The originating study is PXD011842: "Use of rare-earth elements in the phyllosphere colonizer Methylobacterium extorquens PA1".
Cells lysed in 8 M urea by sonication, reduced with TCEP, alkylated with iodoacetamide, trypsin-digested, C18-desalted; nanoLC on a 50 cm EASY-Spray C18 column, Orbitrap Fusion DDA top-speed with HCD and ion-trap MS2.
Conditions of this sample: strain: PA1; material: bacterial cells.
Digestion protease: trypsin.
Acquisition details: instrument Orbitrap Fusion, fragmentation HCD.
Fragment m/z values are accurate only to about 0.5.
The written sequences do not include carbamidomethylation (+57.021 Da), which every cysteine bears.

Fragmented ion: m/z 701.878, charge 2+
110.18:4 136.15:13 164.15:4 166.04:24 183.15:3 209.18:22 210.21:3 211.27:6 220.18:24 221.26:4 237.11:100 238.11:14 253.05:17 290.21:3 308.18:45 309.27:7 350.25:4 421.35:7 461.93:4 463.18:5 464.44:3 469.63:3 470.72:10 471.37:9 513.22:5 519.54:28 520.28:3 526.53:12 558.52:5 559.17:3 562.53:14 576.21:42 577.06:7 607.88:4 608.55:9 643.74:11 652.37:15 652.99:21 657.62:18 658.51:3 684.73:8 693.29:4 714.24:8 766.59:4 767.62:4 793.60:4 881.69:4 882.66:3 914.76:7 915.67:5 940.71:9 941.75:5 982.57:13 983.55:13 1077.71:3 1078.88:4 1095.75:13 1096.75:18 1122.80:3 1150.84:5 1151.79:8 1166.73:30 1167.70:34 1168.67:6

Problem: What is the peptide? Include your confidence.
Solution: VHALTDRFPIYA (99%)

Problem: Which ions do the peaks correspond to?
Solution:
| m/z | ion |
|---|---|
| 110.18 | imm H |
| 136.15 | imm Y |
| 209.18 | a2 |
| 220.18 | b2-NH3 |
| 237.11 | b2 |
| 253.05 | y2 |
| 290.21 | b3-H2O |
| 308.18 | b3 |
| 421.35 | b4 |
| 463.18 | y4 |
| 470.72 | b8^2+ |
| 519.54 | b9^2+ |
| 576.21 | b10^2+ |
| 652.37 | y11^2+ |
| 657.62 | b11^2+ |
| 766.59 | y6 |
| 793.60 | b7 |
| 881.69 | y7 |
| 940.71 | b8 |
| 941.75 | b8 iso1 |
| 982.57 | y8 |
| 1077.71 | y9-H2O |
| 1095.75 | y9 |
| 1122.80 | a10 |
| 1150.84 | b10 |
| 1166.73 | y10 |

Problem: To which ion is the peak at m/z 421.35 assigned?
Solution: Ion b4 is the peak at m/z 421.35: the first 4 residues (VHAL), charge 1+.

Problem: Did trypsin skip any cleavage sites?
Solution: Cleavage was missed after R7, for a total of 1.

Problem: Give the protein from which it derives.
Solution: Serine hydroxymethyltransferase (glyA, A9VYW6), residues 423 to 434.